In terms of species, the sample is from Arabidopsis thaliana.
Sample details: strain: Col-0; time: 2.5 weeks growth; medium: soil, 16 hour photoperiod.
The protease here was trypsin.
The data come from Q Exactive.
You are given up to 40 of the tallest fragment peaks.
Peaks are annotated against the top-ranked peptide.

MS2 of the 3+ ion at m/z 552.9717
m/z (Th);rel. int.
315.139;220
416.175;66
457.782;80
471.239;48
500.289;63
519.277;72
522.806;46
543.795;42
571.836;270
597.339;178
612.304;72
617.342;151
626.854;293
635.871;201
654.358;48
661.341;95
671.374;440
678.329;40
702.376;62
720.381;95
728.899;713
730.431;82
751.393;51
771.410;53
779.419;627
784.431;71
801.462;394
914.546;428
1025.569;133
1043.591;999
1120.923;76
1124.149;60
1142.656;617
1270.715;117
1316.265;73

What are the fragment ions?
617.342 (y5), 730.431 (y6), 801.462 (y7), 914.546 (y8), 457.782 (y8²⁺), 1043.591 (y9), 1142.656 (y10), 571.836 (y10²⁺), 1270.715 (y11), 635.871 (y11²⁺), 671.374 (y12²⁺), 728.899 (y13²⁺), 779.419 (y14²⁺), 720.381 (b13²⁺), 784.431 (y7-NH3), 1025.569 (y9-H2O), 626.854 (y11-H2O²⁺), 654.358 (b12-H2O²⁺)

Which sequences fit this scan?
{"VTDAQVEIAIRENAK": "99%"}

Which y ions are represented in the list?
y5, y6, y7, y8, y9, y10, y11, y12, y13 and y14.

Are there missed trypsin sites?
Number missed: 1, directly after R11.

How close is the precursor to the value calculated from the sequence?
The expected m/z is 552.9687, making the error +5.4 ppm.

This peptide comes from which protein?
Protein TIC110, chloroplastic (TIC110, Q8LPR9), residues 288 to 302 (other genes whose proteins hold it: 3).